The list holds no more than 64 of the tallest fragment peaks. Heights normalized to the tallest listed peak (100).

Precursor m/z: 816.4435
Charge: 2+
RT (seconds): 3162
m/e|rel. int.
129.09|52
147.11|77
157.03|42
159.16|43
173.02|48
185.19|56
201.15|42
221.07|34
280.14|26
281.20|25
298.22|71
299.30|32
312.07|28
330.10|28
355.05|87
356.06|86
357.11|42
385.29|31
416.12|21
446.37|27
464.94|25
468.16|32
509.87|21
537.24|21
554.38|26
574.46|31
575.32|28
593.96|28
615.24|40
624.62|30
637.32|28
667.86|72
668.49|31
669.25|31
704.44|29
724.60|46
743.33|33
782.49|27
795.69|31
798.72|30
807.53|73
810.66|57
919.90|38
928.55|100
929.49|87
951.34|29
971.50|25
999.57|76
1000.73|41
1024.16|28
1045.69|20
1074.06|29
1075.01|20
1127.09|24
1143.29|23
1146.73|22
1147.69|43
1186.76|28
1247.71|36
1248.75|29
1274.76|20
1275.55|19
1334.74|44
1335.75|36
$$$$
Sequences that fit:
1. SPLSTFAPQKEWIK: 0.99
Modified residues: none
Molecular formula: C77H118N18O21
Precursor mass error: +0.3 ppm
Cleavages seen: 9 of 13
Stretches of unproven order: S1-P2, P8-K10, W12-I13
Peak identities: 928.55 y7, 147.11 y1, 999.57 y8, 807.53 precursor-H2O++, 667.86 y11++, 298.22 b3, 185.19 b2, 129.09 y1-H2O, 724.60 y12++, 1334.74 y11, 159.16 Imm-W, 157.03 a2, 1000.73 y8 isotope, 1335.75 y11 isotope, 1247.71 y10, 385.29 b4, 624.62 y10++, 1248.75 y10 isotope, 704.44 b7, 593.96 b11++, 575.32 y4, 1186.76 b11, 446.37 y3, 280.14 b3-H2O, 464.94 y7++, 1146.73 y9

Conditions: Origin (species): Mus musculus. Peptides were generated by digestion with trypsin. Spectra from Orbitrap Fusion Lumos, fragmentation method HCD. Low-resolution MS/MS; allow 0.5 m/z on fragment masses.